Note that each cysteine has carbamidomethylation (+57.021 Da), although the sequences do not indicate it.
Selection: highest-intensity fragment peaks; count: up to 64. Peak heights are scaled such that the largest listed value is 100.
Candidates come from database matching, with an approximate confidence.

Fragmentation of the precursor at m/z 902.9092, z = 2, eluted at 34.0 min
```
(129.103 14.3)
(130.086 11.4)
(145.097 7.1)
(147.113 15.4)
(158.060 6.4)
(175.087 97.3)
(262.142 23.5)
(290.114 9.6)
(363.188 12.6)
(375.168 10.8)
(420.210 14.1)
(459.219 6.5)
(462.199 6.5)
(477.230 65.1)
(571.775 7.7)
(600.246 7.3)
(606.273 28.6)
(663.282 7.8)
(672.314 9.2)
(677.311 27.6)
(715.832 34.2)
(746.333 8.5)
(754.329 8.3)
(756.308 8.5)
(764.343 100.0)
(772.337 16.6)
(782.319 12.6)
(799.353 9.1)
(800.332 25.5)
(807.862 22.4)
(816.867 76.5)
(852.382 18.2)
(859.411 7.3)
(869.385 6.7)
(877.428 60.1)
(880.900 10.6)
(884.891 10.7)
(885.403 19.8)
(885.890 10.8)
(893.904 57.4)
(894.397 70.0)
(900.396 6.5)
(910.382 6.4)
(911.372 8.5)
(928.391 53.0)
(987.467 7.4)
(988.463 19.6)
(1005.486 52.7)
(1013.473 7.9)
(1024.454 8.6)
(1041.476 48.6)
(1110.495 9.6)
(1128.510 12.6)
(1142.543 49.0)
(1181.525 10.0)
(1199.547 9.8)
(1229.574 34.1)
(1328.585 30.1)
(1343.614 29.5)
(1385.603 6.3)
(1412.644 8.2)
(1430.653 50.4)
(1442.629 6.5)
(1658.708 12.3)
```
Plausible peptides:
#1 TAW[Oxidation]SNSHQISAEGGTDK | 90%
Modified residues: oxidation on W3
Molecular formula: C74H113N23O30
Explained intensity: 86%
From protein: TonB-dependent receptor, plug (PBR_0363, D8DY14)
Position in protein: 328-344
Species: Segatella baroniae
Precursor neutral mass: 1803.804 Da
Peak identities:
129.103  y1-H2O
130.086  y1-NH3
145.097  a2
147.113  y1
262.142  y2
290.114  int(W[Oxidation]S)
363.188  y3
375.168  b3
420.210  y4
459.219  y5-H2O
462.199  b4
477.230  y5
571.775  y11^2+
606.273  y6
672.314  y13^2+
677.311  y7
715.832  y14^2+
746.333  y8-H2O
764.343  y8
772.337  b15^2+
782.319  b7-H2O
800.332  b7
807.862  y15-H2O^2+
816.867  y15^2+
852.382  y16^2+
859.411  y9-H2O
877.428  y9
893.904  precursor-H2O^2+
894.397  precursor-NH3^2+
900.396  a8
910.382  b8-H2O
911.372  b8-NH3
928.391  b8
987.467  y10-H2O
988.463  y10-NH3
1005.486  y10
1024.454  b9-NH3
1041.476  b9
1110.495  b10-H2O
1128.510  b10
1142.543  y11
1181.525  b11-H2O
1199.547  b11
1229.574  y12
1328.585  b12
1343.614  y13
1385.603  b13
1412.644  y14-H2O
1430.653  y14
1442.629  b14
1658.708  b16

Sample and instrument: This one is from Segatella baroniae B14. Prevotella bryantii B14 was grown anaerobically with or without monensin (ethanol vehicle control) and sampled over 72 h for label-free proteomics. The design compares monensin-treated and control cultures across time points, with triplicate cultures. The sample: strain: B14; material: cells; medium: M2-B. Protein digestion was performed with trypsin. The spectra come from Q Exactive HF, and fragmentation was by HCD.